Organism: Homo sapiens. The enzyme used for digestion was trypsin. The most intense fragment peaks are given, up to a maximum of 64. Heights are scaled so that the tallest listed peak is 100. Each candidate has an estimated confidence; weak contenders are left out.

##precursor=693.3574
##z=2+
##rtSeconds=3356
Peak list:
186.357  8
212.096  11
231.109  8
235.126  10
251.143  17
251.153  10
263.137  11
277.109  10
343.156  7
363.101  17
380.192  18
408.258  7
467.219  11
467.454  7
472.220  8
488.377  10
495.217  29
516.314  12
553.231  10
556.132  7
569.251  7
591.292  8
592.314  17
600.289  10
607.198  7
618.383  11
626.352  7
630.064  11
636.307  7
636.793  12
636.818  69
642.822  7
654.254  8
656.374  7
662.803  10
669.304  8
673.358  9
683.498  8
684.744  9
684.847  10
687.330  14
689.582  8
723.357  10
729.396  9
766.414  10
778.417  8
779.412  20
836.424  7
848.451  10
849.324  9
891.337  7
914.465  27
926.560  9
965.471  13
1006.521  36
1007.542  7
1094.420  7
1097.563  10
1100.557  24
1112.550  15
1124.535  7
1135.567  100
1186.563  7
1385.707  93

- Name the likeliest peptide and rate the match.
  IHEDIFDIIDR (0.99)

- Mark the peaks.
  * 251.15 = b2
* 380.19 = b3
* 495.22 = b4
* 516.31 = y4
* 636.82 = y10++
* 684.85 = parent-NH3++
* 778.42 = y6
* 965.47 = b8-H2O
* 1006.52 = y8
* 1135.57 = y9
* 1385.71 = parent

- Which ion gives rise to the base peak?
  It is y9 at m/z 1135.567: the last 9 residues (EDIFDIIDR), charge 1+.

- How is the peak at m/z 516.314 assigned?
  Ion: y4. m/z: 516.314. Corresponds to the last 4 residues (IIDR), charge 1+.

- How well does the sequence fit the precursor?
  With a calculated m/z of 693.3566, the error comes to +1.1 ppm.

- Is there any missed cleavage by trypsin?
  None present.